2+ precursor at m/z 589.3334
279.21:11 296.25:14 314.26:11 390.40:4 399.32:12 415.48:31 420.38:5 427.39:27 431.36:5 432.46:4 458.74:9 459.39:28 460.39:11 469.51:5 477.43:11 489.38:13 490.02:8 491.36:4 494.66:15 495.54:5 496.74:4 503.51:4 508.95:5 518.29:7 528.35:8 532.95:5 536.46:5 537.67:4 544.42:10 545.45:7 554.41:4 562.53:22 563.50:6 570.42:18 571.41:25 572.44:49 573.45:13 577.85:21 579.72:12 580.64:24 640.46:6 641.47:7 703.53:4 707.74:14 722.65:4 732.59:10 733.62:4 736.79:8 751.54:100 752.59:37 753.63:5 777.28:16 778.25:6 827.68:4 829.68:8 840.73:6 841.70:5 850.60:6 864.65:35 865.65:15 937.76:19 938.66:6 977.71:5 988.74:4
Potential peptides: {"LSILYPASTGR": "98%"}
Elemental formula: C53H88N14O16 | Monoisotopic mass: 1176.6503 Da | Mass error: +1.7 ppm | Share of listed intensity explained: 51% | Bonds covered: 6 of 10 | Neutral mass: 1176.652 Da | Stretches of unproven order: Y5-P6, S8-R11
Peak annotations:
* 751.54 = y7
* 572.44 = b5-H2O
* 752.59 = y7 M+1
* 864.65 = y8
* 427.39 = b4
* 571.41 = y6-NH3
* 580.64 = precursor-H2O^2
* 570.42 = y6-H2O
* 865.65 = y8 M+1
* 296.25 = b3-H2O
* 573.45 = b5-H2O M+1
* 489.38 = y9^2
* 399.32 = a4
* 314.26 = b3
* 977.71 = y9
* 532.95 = y10^2
* 420.38 = y4
* 827.68 = b8-H2O
* 491.36 = y5

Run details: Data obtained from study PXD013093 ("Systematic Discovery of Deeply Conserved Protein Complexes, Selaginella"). In terms of species, the sample is from Selaginella moellendorffii. Digestion was done with trypsin. MS/MS acquired on Orbitrap Fusion Lumos. Fragments were measured at unit resolution, so match them within 0.5 m/z.